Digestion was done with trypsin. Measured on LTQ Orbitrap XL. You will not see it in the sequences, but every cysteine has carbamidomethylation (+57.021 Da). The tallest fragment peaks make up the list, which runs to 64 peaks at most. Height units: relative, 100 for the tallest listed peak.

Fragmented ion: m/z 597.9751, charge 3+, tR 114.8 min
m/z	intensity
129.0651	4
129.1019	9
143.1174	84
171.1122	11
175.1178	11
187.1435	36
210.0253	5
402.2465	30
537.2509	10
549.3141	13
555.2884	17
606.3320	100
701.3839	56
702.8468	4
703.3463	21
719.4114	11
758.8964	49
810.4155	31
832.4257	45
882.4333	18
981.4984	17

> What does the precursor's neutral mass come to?
1790.903 Da, found by subtracting 1.00728 from the m/z and multiplying the difference by 3.

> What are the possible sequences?
GAFDARPKDDIGFGVAR
Probability: 0.99

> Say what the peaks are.
  606.3320 y6
  143.1174 int. IG-CO
  701.3839 y13^2
  758.8964 y14^2
  832.4257 y15^2
  402.2465 y4
  555.2884 y15^3
  549.3141 y5
  175.1178 y1
  719.4114 y7
  171.1122 int. IG
  537.2509 b10^2
  129.0651 b2